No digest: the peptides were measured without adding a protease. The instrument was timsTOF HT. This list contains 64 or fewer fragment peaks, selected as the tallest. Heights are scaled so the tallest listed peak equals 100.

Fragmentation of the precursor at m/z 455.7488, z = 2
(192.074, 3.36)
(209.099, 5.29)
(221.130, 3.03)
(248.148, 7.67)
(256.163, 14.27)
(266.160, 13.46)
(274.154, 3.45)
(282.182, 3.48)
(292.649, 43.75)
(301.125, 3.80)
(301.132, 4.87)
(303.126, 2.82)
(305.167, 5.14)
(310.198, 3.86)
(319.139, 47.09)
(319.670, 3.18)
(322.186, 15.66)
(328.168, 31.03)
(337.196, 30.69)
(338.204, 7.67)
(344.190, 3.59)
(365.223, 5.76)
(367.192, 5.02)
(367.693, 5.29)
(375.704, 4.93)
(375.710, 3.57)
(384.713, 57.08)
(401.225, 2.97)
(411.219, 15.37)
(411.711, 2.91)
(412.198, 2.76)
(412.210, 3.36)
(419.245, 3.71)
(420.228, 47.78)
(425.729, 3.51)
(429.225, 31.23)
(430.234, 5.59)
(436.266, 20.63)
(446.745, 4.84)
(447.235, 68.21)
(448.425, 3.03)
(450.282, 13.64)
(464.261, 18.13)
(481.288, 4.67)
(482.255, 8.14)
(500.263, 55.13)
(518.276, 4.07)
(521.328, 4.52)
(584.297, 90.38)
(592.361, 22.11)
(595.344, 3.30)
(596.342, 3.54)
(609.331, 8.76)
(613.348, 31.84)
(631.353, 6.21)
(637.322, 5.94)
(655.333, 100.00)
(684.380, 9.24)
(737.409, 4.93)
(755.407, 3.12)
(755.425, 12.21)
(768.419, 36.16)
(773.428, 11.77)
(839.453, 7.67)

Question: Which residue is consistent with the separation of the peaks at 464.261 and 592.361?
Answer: The gap comes to 128.100. The residue that fits is lysine (K), residue mass 128.095.

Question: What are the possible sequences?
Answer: AALAHKYH (99%)

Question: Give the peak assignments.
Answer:
* 256.163 = b3+
* 266.160 = HK internal
* 292.649 = y4++
* 301.132 = y2-H2O+
* 319.139 = y2+
* 322.186 = LAH internal
* 328.168 = y5++
* 337.196 = AHK internal
* 384.713 = y6++
* 411.711 = y7-NH3++
* 420.228 = y7++
* 429.225 = y3-H2O+
* 436.266 = a5+
* 446.745 = parent-H2O++
* 447.235 = y3+
* 450.282 = LAHK internal
* 464.261 = b5+
* 500.263 = AHKY internal
* 584.297 = y4+
* 592.361 = b6+
* 655.333 = y5+
* 737.409 = b7-H2O+
* 755.425 = b7+
* 768.419 = y6+
* 839.453 = y7+

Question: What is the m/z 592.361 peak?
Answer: m/z 592.361 is assigned as b6+, that is, the first 6 residues (AALAHK), charge 1+.

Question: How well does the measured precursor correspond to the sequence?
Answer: m/z calculated: 455.7483. Resulting error: +1.1 ppm.